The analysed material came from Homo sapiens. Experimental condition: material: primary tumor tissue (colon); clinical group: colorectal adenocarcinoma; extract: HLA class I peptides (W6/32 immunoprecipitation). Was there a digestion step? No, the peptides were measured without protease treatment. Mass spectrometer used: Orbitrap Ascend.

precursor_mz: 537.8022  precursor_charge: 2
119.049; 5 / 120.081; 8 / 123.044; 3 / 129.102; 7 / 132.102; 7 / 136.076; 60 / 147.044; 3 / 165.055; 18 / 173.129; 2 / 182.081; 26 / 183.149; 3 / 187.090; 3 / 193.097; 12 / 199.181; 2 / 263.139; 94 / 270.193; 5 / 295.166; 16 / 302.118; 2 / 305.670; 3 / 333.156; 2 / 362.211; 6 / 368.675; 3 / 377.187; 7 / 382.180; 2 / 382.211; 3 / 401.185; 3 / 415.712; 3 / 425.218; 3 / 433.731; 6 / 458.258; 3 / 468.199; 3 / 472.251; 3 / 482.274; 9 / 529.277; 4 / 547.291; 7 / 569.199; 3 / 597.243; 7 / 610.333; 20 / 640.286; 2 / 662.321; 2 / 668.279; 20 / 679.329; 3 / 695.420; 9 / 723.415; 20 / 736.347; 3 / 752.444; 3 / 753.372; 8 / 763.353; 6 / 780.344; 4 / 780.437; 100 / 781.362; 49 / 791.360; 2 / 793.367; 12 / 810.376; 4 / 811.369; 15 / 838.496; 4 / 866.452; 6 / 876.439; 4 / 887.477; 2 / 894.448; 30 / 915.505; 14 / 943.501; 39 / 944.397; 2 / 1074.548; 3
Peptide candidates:
1) RIPDQLGYL (near certain)
Elemental formula: C49H79N13O14
Monoisotopic mass: 1073.5869 Da
Matched intensity: 43%
Bonds covered: 6 of 8
Species: Homo sapiens
Precursor neutral mass: 1073.590 Da
Identified fragments: 132.102 [y1]; 136.076 [Y immonium]; 270.193 [b2]; 295.166 [y2]; 305.670 [b5^2]; 362.211 [b6^2]; 382.211 [b7-17^2]; 472.251 [b8^2]; 482.274 [b4]; 610.333 [b5]; 695.420 [a6]; 723.415 [b6]; 752.444 [a7]; 780.437 [b7]; 915.505 [a8]; 943.501 [b8]